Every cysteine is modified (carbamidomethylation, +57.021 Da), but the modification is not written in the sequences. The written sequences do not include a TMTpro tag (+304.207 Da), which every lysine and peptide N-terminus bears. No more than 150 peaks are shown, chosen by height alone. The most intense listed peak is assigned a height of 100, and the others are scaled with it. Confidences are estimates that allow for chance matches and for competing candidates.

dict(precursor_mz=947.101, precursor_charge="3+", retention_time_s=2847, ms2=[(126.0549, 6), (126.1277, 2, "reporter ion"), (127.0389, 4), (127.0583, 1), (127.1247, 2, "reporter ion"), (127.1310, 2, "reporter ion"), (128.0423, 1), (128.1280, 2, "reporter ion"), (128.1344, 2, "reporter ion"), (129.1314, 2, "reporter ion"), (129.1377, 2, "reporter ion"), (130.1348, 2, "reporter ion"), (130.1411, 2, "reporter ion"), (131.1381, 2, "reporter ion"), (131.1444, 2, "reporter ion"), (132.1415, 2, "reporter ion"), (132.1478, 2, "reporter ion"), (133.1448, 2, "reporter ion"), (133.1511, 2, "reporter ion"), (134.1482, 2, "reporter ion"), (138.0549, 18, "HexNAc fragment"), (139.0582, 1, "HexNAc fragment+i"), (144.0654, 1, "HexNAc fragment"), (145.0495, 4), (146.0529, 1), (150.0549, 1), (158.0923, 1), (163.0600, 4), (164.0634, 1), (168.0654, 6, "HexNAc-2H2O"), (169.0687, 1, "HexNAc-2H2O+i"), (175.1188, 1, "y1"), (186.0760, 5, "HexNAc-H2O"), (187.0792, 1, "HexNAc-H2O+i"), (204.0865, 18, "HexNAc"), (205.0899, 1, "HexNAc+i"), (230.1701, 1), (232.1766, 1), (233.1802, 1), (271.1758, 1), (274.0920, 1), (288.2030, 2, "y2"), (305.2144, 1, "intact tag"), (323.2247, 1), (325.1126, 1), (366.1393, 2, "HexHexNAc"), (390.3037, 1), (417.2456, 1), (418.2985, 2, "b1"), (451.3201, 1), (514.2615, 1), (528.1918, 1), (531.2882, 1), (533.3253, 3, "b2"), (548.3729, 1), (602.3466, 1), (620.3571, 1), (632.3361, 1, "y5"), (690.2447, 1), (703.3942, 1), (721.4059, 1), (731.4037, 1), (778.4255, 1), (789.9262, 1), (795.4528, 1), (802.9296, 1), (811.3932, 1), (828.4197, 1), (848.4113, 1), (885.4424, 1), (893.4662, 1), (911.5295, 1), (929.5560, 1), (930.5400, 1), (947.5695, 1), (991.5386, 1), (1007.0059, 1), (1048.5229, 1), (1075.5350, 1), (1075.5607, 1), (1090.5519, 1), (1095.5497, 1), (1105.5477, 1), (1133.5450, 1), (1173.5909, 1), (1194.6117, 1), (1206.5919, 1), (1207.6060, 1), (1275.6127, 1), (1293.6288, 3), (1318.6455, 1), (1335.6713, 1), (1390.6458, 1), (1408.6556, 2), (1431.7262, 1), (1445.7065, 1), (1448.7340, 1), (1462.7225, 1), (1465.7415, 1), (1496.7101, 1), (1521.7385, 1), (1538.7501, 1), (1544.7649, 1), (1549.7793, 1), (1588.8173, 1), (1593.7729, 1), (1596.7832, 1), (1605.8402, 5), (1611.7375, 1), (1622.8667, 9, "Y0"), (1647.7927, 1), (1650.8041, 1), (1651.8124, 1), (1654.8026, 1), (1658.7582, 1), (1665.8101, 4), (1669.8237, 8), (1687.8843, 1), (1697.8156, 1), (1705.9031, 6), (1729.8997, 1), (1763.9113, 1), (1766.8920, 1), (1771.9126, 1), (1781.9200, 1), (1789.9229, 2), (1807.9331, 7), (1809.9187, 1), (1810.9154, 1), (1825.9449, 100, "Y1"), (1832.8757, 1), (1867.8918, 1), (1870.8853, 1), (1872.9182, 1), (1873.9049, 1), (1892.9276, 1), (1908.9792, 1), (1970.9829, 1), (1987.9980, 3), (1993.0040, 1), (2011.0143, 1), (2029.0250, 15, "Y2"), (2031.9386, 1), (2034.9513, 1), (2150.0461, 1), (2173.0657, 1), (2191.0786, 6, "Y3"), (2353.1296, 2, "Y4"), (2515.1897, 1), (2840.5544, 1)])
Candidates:
1) IDSTGN[Glycan:HexNAc2Hex5]VTNELR | 90%
PTMs: an N-glycan of composition HexNAc2Hex5 on N6
Explained intensity: 71%
Backbone bonds with an ion: 5 of 11
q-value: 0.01
Source protein: Attractin (Atrn, Q99J86)
Neutral mass: 2838.281 Da
Residues the ladder does not order: S3-V7, T8-E10

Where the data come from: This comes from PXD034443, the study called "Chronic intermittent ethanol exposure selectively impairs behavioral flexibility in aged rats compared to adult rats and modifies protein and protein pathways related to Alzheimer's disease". The biological source of the sample is Rattus norvegicus. Recorded for this sample: material: hippocampus; time: young adult (8 weeks old at start); tmt mix: ethanol gavage and water gavage rats; fraction: 14. Digest: trypsin. Data acquired on Q Exactive HF.